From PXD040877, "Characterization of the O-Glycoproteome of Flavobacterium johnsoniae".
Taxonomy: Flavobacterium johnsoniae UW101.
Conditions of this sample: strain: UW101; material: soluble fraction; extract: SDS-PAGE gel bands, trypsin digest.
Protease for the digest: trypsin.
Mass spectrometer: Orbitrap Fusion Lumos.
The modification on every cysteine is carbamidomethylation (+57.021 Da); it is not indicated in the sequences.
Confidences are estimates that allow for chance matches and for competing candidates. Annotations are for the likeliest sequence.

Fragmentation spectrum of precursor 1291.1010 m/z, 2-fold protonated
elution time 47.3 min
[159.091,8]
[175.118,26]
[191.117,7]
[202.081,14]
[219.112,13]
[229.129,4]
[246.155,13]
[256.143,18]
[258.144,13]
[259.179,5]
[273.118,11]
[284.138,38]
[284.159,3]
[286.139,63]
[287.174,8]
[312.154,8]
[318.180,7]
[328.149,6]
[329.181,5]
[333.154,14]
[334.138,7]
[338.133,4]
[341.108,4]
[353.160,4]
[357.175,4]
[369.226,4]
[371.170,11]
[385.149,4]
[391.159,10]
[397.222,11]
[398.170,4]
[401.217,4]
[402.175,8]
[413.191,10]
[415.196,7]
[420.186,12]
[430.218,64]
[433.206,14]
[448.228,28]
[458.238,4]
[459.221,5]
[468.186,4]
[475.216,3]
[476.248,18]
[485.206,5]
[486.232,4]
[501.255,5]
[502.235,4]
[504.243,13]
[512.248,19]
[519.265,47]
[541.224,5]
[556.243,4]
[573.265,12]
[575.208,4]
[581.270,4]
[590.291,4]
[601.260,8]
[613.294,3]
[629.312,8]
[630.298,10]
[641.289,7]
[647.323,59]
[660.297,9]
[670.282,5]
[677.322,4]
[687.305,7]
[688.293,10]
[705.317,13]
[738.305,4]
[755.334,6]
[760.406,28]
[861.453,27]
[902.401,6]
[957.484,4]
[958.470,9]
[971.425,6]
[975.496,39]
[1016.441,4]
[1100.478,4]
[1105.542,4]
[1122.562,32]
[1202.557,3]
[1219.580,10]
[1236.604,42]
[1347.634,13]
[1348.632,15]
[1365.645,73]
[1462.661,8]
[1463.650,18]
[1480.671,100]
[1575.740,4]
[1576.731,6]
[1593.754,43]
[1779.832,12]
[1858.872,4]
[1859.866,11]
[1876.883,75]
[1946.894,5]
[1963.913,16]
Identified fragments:
  175.118 y1 +R
  246.155 y2 +A
  448.228 y3 +W(+15.99)
  519.265 y4 +A
  647.323 y5 +Q
  760.406 y6 +I
  861.453 y7 +T
  975.496 y8 +N
  1122.562 y9 +F
  1236.604 y10 +N
  1365.645 y11 +E
  1480.671 y12 +D
  1593.754 y13 +I
  1779.832 y14 +W
  1876.883 y15 +P
  1963.913 y16 +S
  286.139 b3 +DGI
  433.206 b4 +F
  504.243 b5 +A
  705.317 b7 +NS
  229.129 y2-NH3
  430.218 y3-H2O
  501.255 y4-H2O
  502.235 y4-NH3
  630.298 y5-NH3
  957.484 y8-H2O
  958.470 y8-NH3
  1105.542 y9-NH3
  1219.580 y10-NH3
  1347.634 y11-H2O
  1348.632 y11-NH3
  1462.661 y12-H2O
  1463.650 y12-NH3
  1575.740 y13-H2O
  1576.731 y13-NH3
  1858.872 y15-H2O
  1859.866 y15-NH3
  1946.894 y16-NH3
  415.196 b4-H2O
  486.232 b5-H2O
  601.260 b6-NH3
  687.305 b7-H2O
  688.293 b7-NH3
  971.425 b9-NH3
  258.144 a3
  476.248 a5
  677.322 a7
  191.117 internal FA-CO
  202.081 internal NS
  219.112 internal FA
  256.143 internal PW-CO
  273.118 internal ANS
  284.138 internal PW
  318.180 internal GIF
  329.181 internal NTI
  333.154 internal FAN
  353.160 internal SPW-H2O
  371.170 internal SPW
  391.159 internal ENF
  397.222 internal PWI
  402.175 internal QAW(+15.99)
  420.186 internal FANS
  512.248 internal PWID
  641.289 internal PWIDE
  755.334 internal PWIDEN
  159.091 immonium W
Peptide call: DGIFANSPWIDENFNTIQAW(+15.99)AR
Conf.: 0.90
Lower-ranked matches: nothing close
Calculated monoisotopic mass: 2580.2034 Da
Precursor error: -6.2 ppm
Share of listed intensity explained: 88%
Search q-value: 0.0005
Organism: Flavobacterium johnsoniae
Residues the ladder does not order: D1-I3